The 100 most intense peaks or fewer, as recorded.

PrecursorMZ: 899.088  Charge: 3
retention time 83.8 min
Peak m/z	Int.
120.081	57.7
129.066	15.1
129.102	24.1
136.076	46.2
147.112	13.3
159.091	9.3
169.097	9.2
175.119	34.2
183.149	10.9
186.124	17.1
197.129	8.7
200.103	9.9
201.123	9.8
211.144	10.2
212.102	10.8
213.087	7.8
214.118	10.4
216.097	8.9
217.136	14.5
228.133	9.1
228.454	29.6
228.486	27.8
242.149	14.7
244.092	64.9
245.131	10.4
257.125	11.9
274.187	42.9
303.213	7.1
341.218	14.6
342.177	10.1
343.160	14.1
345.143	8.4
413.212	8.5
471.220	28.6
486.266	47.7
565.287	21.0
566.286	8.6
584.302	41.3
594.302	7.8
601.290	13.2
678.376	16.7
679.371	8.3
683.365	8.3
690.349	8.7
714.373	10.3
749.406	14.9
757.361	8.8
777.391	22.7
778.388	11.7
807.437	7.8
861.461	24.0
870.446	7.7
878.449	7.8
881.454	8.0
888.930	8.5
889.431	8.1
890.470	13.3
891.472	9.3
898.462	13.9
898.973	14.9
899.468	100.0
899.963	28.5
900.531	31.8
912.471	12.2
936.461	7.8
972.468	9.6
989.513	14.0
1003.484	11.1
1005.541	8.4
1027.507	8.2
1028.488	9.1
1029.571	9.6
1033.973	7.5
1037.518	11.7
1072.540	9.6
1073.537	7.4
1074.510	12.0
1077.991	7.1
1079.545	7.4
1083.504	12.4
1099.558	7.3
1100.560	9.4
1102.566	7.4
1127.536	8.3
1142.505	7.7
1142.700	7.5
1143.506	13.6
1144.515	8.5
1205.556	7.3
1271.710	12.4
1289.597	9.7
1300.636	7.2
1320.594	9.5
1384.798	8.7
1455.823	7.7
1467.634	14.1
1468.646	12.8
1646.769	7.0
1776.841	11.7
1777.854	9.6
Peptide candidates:
- GAQAMQFGQPLVFDMAYENYMKR (confidence 90%)
Matched intensity: 19%; Bonds covered: 10 of 22; Protein match: tRNA methyltransferase 10 homolog C (TRMT10C, Q7L0Y3); Residues whose order the peaks leave open: G1-A2, A4-Q9, P10-V12, Y17-M21
Peak annotations: y1 175.119; y2 303.213; y7 1003.484; y8 1074.510; y9 1205.556; y10 1320.594; y11 1467.634; y14 1776.841; y14++ 888.930; b2 129.066; b3 257.125; y16-H2O++ 972.468; F immonium 120.081; Y immonium 136.076; y14++ 13C 889.431; y11 13C 1468.646; y14 13C 1777.854

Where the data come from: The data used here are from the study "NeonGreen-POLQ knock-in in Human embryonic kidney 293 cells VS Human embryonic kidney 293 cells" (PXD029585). The sample analysed here came from Homo sapiens. Sample details: strain: HEK-293T; material: nuclear extract; extract: mNeonGreen-Trap immunoprecipitation. The digesting enzyme was trypsin. The instrument in this experiment was Orbitrap Exploris 480; ions were fragmented by HCD.